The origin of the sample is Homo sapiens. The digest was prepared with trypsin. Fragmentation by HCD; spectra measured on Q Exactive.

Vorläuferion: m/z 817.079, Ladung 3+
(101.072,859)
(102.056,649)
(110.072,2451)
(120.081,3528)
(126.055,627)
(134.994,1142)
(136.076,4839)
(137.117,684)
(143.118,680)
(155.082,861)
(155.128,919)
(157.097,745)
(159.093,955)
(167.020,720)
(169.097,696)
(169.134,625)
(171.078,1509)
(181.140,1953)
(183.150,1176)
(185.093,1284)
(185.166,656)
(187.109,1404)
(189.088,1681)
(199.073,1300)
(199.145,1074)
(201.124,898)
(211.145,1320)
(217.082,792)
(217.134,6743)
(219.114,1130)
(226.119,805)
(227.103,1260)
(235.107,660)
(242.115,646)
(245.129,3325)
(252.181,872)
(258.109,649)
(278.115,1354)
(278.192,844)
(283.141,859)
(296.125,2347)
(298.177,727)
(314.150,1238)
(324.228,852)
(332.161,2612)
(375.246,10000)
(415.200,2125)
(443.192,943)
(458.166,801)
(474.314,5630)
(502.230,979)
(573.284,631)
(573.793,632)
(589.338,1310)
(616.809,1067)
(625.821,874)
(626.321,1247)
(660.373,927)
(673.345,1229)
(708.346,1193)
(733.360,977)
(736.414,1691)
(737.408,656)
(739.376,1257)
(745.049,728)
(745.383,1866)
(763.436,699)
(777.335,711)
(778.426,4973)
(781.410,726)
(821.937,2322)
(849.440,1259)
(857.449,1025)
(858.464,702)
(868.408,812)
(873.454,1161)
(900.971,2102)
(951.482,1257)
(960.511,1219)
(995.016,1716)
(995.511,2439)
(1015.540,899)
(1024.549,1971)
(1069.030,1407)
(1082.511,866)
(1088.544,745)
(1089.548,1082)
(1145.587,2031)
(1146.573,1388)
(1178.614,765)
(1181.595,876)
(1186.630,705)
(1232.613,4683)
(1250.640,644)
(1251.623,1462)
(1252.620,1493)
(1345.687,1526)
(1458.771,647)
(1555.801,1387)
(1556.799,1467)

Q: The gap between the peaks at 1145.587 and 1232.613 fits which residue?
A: The spacing comes out at 87.026. That corresponds to serine (S), residue mass 87.032.

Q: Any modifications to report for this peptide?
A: Yes. Modification(s): a heavy SILAC label on R23.

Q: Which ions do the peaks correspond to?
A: 181.140 y1 | 278.192 y2 | 375.246 y3 | 474.314 y4 | 589.338 y5 | 736.414 y6 | 873.454 y7 | 1088.544 y9 | 1145.587 y10 | 573.284 y10 2+ | 1232.613 y11 | 616.809 y11 2+ | 1345.687 y12 | 673.345 y12 2+ | 1458.771 y13 | 1555.801 y14 | 778.426 y14 2+ | 821.937 y15 2+ | 857.449 y16 2+ | 900.971 y17 2+ | 951.482 y18 2+ | 995.016 y19 2+ | 745.049 y21 3+ | 217.082 b2 | 199.073 b2-H2O | 296.125 b3-H2O | 443.192 b4-H2O | 102.056 a1 | 189.088 a2 | 157.097 internal SP-CO | 183.150 internal PL-CO | 185.093 internal SP | 201.124 internal LS | 211.145 internal PL | 217.134 internal PF-CO | 235.107 internal FS | 245.129 internal PF | 298.177 internal SPL | 314.150 internal SPF-H2O | 324.228 internal PLL | 332.161 internal SPF | 101.072 Imm-Q | 110.072 Imm-H | 120.081 Imm-F | 745.383 y21 3+ 13C | 995.511 y19 2+ 13C | 1556.799 y14 13C

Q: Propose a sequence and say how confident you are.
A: {"ESPFSTSASPLLSGSQHFDVPPR(+6)": "confident, 99%"}